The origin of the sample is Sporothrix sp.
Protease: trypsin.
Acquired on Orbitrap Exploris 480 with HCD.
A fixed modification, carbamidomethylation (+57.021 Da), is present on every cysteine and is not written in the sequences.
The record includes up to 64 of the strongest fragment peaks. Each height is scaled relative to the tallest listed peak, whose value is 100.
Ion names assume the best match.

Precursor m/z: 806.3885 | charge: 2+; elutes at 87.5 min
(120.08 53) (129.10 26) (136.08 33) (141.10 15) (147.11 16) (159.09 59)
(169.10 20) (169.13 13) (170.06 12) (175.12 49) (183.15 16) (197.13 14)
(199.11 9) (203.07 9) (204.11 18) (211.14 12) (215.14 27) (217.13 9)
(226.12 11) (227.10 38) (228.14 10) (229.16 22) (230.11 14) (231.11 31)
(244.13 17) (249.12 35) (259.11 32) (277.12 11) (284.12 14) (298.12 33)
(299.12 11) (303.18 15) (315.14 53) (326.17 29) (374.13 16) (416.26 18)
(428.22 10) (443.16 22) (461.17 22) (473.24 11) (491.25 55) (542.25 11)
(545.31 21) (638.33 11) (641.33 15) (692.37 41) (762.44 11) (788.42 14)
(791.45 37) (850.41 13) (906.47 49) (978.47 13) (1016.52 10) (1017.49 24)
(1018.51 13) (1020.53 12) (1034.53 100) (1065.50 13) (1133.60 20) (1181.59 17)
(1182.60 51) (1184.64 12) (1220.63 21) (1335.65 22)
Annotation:
  175.12 y1+ +R
  303.18 y2+ +Q
  416.26 y3+ +L
  545.31 y4+ +E
  692.37 y5+ +F
  791.45 y6+ +V
  906.47 y7+ +D
  1034.53 y8+ +Q
  1133.60 y9+ +V
  1220.63 y10+ +S
  1335.65 y11+ +D
  277.12 b2+ +EF
  1016.52 y8-H2O+
  1017.49 y8-NH3+
  259.11 b2-H2O+
  461.17 b4-H2O+
  249.12 a2+
  203.07 DS internal
  228.14 VQ internal
  120.08 imm. F
Proposed sequence: EFDSVQDVFELQR
Estimated probability: 99%
Alternatives: -
Modified residues: none
Share of listed intensity explained: 40%
Neutral mass: 1610.762 Da
Order taken from the database: E1-F2